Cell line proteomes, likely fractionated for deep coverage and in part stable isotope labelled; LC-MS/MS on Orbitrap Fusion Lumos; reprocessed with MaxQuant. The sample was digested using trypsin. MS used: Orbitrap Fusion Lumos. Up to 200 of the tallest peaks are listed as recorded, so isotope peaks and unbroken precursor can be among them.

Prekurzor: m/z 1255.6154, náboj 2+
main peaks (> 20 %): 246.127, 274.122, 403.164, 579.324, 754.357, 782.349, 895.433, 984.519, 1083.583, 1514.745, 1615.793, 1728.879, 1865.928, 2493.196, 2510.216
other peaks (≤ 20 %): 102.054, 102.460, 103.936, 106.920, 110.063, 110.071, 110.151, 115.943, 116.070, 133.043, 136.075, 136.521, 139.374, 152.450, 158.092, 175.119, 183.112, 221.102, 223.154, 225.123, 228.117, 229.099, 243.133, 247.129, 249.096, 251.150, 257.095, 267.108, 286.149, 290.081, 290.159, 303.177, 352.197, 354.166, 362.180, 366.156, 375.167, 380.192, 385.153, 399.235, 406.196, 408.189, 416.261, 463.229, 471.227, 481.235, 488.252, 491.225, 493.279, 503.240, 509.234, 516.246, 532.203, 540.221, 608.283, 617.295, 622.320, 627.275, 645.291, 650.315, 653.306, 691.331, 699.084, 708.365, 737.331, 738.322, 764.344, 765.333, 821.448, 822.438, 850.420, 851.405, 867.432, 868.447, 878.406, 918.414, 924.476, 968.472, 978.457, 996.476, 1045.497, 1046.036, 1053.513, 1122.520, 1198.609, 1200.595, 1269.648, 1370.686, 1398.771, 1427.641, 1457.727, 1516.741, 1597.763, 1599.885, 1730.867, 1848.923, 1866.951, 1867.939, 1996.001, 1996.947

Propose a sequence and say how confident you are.
C[Carbamidomethyl]LELEHLTGSTADVYLEYIQR [firm, 99%]

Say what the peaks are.
102.054 imm. E | 110.071 imm. H | 133.043 a1 | 136.075 imm. Y | 158.092 y1-NH3 | 175.119 y1 | 223.154 int(HL-CO) | 225.123 int(LE-H2O) | 243.133 int(LE) | 246.127 a2 | 247.129 a2 M+1 | 249.096 int(EH-H2O) | 251.150 int(HL) | 267.108 int(EH) | 274.122 b2 | 286.149 y2-NH3 | 303.177 y2 | 352.197 int(HLT) | 362.180 int(LEH-H2O) | 375.167 a3 | 380.192 int(LEH) | 385.153 b3-H2O | 399.235 y3-NH3 | 403.164 b3 | 406.196 int(YLE) | 416.261 y3 | 488.252 a4 | 493.279 int(LEHL) | 509.234 int(ELEH) | 516.246 b4 | 579.324 y4 | 617.295 a5 | 627.275 b5-H2O | 645.291 b5 | 708.365 y5 | 754.357 a6 | 764.344 b6-H2O | 782.349 b6 | 821.448 y6 | 867.432 a7 | 895.433 b7 | 984.519 y7 | 996.476 b8 | 1083.583 y8 | 1122.520 b10-H2O | 1198.609 y9 | 1269.648 y10 | 1370.686 y11 | 1427.641 b13 | 1457.727 y12 | 1514.745 y13 | 1615.793 y14 | 1728.879 y15 | 1848.923 y16-NH3 | 1865.928 y16 | 2510.216 p

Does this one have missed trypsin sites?
None.

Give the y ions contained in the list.
y1, y2, y3, y4, y5, y6, y7, y8, y9, y10, y11, y12, y13, y14, y15 and y16.

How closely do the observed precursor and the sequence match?
Calculation gives m/z 1255.6152, hence an error of +0.1 ppm.

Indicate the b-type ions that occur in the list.
b2, b3, b4, b5, b6, b7, b8 and b13.